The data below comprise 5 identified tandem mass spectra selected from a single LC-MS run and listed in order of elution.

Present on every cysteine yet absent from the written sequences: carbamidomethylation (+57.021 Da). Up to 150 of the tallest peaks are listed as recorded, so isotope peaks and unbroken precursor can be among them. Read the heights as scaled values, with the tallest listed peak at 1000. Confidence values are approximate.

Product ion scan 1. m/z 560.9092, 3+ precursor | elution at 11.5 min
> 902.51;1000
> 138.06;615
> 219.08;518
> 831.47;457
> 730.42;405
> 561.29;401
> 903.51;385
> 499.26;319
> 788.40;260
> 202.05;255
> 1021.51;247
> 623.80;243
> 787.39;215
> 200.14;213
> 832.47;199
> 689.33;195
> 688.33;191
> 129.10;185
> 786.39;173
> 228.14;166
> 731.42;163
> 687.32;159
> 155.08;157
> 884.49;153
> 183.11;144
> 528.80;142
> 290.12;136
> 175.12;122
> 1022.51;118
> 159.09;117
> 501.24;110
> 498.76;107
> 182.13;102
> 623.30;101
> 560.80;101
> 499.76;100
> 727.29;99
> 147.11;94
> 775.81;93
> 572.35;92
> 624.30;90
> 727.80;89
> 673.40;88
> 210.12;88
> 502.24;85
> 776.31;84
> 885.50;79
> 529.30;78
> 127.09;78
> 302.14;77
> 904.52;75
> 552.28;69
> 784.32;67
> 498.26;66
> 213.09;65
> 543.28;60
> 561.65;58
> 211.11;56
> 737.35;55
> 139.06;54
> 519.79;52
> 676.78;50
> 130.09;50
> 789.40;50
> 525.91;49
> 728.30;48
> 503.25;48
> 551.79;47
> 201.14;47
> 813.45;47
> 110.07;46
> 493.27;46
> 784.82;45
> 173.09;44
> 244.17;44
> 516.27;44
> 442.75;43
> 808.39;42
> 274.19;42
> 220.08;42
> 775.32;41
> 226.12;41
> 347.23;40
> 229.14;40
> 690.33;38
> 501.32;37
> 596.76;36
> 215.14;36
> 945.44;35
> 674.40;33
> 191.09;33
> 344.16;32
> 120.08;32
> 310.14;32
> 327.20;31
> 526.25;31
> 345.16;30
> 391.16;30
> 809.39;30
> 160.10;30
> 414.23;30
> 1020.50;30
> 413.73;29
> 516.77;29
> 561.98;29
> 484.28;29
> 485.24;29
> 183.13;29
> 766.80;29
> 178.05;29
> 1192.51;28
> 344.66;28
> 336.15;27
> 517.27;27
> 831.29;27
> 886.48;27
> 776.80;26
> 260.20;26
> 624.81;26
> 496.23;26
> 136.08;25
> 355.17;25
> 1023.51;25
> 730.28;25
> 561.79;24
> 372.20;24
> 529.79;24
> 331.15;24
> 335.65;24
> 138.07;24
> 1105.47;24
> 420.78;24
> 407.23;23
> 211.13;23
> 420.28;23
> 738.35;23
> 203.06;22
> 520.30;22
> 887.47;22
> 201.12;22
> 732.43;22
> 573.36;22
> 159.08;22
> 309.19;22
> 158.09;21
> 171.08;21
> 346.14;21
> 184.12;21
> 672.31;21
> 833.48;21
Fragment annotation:
y1+ 147.11
y2+ 260.20
y3+ 347.23
y6+ 737.35
y7+ 808.39
y8+ 945.44
y9+ 1105.47
y10+ 1192.51
y10++ 596.76
y11++ 676.78
y12++ 727.29
y13++ 784.32
b2+ 228.14
y1-H2O+ 129.10
y1-NH3+ 130.09
y5-NH3++ 310.14
y13-H2O++ 775.32
y13-NH3++ 775.81
b2-H2O+ 210.12
b2-NH3+ 211.11
a2+ 200.14
immonium H 110.07
a2+ M+1 201.14
b2-H2O+ M+1 211.13
b2+ M+1 229.14
y12++ M+1 727.80
y12++ M+2 728.30
y6+ M+1 738.35
y13-NH3++ M+1 776.31
y13-NH3++ M+2 776.80
y13++ M+1 784.82
y7+ M+1 809.39
Candidate: LNTCSCHATCESLK 90%
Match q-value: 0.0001

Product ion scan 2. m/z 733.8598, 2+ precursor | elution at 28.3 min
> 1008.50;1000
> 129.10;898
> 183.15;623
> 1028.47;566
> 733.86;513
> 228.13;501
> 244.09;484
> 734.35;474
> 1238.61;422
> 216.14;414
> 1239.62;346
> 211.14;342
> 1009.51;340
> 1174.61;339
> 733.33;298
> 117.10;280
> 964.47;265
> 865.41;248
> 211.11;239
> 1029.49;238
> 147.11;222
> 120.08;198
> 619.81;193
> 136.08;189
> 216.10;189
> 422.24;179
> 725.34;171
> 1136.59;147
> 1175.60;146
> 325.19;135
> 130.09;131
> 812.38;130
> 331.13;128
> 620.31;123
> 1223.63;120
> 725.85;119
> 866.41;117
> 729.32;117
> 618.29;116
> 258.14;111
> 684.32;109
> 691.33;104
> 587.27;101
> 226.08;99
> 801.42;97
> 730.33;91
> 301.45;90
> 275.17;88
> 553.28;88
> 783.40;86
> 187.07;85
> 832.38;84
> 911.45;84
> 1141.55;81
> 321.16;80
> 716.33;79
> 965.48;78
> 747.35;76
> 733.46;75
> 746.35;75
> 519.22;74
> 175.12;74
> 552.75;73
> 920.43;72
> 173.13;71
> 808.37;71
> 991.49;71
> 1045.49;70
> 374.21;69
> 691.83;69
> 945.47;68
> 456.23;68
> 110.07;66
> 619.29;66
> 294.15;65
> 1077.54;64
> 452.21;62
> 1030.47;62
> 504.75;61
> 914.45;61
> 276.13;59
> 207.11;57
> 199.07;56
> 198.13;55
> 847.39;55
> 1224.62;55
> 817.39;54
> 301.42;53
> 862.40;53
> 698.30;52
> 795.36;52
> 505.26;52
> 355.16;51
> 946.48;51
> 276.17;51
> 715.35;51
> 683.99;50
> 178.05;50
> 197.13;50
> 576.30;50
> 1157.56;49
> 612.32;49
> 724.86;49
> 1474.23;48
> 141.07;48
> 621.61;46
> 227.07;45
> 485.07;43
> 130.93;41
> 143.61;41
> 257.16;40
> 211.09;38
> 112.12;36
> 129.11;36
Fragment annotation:
y1+ 147.11
y2+ 275.17
y3+ 422.24
y4+ 553.28
y5+ 684.32
y6+ 812.38
y7+ 911.45
y7++ 456.23
y8+ 1008.50
y8++ 504.75
y9+ 1136.59
y10+ 1223.63
y10++ 612.32
b2+ 244.09
b3+ 331.13
b7+ 783.40
b8+ 914.45
b9+ 1045.49
y1-H2O+ 129.10
y1-NH3+ 130.09
y2-H2O+ 257.16
y2-NH3+ 258.14
y6-NH3+ 795.36
y8-NH3+ 991.49
b2-H2O+ 226.08
b2-NH3+ 227.07
a2+ 216.10
precursor-H2O++ 724.86
precursor-NH3++ 725.34
precursor++ 733.86
internal-PVQ 325.19
internal-PVQMM 587.27
immonium F 120.08
precursor-NH3++ M+1 725.85
y8+ M+1 1009.51
y10+ M+1 1224.62
Candidate: NESKPVQMMFQK 99%
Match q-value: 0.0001

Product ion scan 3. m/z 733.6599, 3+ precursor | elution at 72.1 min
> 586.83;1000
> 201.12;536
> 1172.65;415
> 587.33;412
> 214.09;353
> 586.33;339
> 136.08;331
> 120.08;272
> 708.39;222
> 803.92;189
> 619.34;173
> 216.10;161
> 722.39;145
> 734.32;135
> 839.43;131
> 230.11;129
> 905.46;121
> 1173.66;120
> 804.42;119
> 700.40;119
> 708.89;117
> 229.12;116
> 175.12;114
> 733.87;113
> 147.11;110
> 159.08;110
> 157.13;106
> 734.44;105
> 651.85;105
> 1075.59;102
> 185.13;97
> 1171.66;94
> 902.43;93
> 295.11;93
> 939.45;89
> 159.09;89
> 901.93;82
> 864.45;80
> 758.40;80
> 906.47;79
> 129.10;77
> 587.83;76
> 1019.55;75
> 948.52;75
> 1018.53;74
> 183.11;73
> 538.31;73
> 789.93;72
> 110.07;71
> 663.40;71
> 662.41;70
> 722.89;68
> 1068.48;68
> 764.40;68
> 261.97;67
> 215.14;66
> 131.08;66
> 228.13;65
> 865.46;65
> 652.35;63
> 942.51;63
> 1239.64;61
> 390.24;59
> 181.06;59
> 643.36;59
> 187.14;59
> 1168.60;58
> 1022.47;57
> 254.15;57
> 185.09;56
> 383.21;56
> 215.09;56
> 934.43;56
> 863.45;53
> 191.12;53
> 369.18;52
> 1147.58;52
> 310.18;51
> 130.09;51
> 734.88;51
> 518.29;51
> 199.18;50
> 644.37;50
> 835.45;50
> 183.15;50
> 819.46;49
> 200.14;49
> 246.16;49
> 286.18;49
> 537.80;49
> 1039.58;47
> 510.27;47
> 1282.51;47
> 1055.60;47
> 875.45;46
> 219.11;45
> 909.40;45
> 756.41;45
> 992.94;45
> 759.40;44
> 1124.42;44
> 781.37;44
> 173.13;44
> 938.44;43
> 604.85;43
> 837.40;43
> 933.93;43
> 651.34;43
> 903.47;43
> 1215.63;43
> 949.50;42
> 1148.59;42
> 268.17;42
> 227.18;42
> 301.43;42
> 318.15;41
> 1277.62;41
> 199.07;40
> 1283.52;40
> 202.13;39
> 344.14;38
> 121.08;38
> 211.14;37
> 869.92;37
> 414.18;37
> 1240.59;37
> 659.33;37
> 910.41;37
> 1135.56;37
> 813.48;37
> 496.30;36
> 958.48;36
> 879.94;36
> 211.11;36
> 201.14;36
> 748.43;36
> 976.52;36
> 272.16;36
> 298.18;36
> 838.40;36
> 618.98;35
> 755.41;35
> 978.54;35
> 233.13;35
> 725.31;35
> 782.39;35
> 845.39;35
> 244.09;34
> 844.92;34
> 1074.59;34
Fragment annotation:
y1+ 175.12
y2+ 246.16
y3+ 383.21
y4+ 496.30
y5+ 643.36
y6+ 758.40
y7+ 905.46
y8+ 1018.53
y9+ 1147.58
b2+ 216.10
b2-NH3+ 199.07
immonium H 110.07
immonium F 120.08
immonium F M+1 121.08
y5+ M+1 644.37
y6+ M+1 759.40
y7+ M+1 906.47
y9+ M+1 1148.59
Candidate: SQTTEDCTEELFDFLHAR 90%
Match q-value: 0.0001

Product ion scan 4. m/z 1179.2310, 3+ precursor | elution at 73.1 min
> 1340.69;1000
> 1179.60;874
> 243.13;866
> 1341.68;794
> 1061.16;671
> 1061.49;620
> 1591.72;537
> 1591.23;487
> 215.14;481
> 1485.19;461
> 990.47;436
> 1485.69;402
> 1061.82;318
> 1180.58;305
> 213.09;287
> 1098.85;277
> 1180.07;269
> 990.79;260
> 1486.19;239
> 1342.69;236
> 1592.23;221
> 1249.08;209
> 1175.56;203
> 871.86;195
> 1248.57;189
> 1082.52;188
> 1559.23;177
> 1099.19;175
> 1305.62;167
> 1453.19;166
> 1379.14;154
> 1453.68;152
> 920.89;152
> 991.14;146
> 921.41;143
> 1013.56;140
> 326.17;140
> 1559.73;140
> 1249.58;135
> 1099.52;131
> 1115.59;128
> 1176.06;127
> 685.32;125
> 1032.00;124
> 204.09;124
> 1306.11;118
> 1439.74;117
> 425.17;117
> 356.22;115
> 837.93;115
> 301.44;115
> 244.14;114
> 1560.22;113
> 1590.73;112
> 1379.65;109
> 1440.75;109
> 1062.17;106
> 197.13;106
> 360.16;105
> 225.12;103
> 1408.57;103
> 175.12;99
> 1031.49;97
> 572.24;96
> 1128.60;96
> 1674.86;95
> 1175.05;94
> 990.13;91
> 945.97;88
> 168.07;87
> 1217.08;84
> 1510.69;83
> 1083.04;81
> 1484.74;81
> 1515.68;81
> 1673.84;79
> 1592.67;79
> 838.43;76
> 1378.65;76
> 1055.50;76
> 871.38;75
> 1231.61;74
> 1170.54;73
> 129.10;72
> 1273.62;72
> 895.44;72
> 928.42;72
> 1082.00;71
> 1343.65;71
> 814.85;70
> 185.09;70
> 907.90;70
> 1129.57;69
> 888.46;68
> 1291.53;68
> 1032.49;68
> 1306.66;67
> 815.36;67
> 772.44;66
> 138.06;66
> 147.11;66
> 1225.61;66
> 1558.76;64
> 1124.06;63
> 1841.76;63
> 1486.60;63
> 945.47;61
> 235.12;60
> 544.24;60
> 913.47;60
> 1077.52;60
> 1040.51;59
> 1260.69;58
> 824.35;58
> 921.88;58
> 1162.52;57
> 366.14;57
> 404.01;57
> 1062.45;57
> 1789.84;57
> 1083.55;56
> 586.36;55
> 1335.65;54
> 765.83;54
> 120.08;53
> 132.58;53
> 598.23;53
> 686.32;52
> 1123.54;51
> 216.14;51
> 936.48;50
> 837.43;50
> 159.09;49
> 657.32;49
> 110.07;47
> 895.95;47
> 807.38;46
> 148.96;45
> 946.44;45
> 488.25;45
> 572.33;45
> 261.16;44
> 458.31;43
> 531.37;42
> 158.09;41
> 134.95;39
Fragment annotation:
y1+ 175.12
y4+ 458.31
y5+ 586.36
y7+ 772.44
y9+ 1013.56
y10+ 1128.60
y12+ 1340.69
y13+ 1439.74
y15+ 1673.84
y15++ 837.43
y17++ 945.47
y19++ 1031.49
y20++ 1082.00
y21++ 1175.05
y22++ 1248.57
y24++ 1378.65
y28++ 1590.73
b2+ 243.13
b3+ 356.22
b9+ 1040.51
y1-NH3+ 158.09
y11-H2O+ 1225.61
y14-H2O+ 1558.76
y17-H2O++ 936.48
b2-H2O+ 225.12
a2+ 215.14
internal-LPD 326.17
internal-PDF 360.16
internal-PDPD 425.17
internal-PDPDFI 685.32
immonium H 110.07
immonium F 120.08
immonium W 159.09
a2+ M+1 216.14
b2+ M+1 244.14
internal-PDPDFI M+1 686.32
y17++ M+1 945.97
y19++ M+1 1032.00
y19++ M+2 1032.49
y22++ M+1 1249.08
y22++ M+2 1249.58
y12+ M+1 1341.68
y12+ M+2 1342.69
y24++ M+1 1379.14
y24++ M+2 1379.65
y13+ M+1 1440.75
y15+ M+1 1674.86
Candidate: EILPDPDFIM[Oxidation]WTGDDTPHVPDDQLGEQAVLR 99%
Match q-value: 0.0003

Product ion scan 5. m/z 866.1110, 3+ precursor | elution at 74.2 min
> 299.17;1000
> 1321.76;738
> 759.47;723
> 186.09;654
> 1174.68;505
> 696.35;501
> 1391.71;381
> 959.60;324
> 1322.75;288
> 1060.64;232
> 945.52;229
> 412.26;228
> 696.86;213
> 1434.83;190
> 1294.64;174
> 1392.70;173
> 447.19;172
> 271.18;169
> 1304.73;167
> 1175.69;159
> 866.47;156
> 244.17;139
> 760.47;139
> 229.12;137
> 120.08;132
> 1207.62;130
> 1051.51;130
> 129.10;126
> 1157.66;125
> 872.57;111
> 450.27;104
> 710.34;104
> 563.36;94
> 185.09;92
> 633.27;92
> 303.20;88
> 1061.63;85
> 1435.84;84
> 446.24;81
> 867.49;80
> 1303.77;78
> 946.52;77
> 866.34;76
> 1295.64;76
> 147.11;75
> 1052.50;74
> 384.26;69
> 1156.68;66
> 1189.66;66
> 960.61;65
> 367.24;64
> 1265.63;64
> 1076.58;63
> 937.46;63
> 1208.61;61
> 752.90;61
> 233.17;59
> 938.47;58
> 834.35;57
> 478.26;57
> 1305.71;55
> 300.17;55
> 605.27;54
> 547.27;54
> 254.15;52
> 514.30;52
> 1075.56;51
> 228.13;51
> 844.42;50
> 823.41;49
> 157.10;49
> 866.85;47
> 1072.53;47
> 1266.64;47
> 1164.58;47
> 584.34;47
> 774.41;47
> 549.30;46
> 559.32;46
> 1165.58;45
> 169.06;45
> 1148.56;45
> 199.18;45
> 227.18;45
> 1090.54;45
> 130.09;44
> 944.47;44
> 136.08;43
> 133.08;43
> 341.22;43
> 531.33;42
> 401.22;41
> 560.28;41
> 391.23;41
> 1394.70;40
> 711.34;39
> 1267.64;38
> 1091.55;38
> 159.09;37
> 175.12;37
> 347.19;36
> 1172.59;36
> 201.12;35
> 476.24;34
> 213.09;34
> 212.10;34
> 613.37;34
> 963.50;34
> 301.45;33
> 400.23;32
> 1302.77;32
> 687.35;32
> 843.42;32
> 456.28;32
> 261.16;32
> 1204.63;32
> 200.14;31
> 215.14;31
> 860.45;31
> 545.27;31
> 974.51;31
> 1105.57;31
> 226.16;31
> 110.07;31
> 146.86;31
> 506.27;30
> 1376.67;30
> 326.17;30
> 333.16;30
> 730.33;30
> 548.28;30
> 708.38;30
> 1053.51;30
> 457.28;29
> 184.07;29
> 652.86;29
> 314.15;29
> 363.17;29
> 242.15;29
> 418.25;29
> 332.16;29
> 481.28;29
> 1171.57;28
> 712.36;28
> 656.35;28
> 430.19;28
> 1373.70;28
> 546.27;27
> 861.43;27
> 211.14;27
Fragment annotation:
y1+ 147.11
y3+ 347.19
y4+ 476.24
y5+ 547.27
y6+ 710.34
y7+ 823.41
y8+ 937.46
y9+ 1051.51
y10+ 1164.58
y11+ 1265.63
b2+ 229.12
b4+ 456.28
b5+ 584.34
b7+ 860.45
b9+ 1090.54
y1-H2O+ 129.10
y1-NH3+ 130.09
y12-NH3+ 1376.67
b7-NH3+ 843.42
b9-H2O+ 1072.53
a2+ 201.12
immonium F 120.08
immonium Y 136.08
y5+ M+1 548.28
y6+ M+1 711.34
y8+ M+1 938.47
b9+ M+1 1091.55
y11+ M+1 1266.64
Candidate: IDKVQFEETIQTLNNLYAEAEK 90%
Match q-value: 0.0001
Likely co-fragmented peptide: ANIIFNTSLPVLFGVK/2 at m/z 867.00, with b2+ 186.09, b3+ 299.17, y3+ 303.20, b4+ 412.26, y4+ 450.27, b5+ 559.32, y9+ 959.60, y10+ 1060.64, y11+ 1174.68, y12+ 1321.76, y13+ 1434.83

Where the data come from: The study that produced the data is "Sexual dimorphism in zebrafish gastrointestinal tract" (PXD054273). Biological source: Danio rerio. Sample conditions: material: gastrointestinal tract. Protease: trypsin. The instrument was Q Exactive HF, and the fragmentation method was HCD.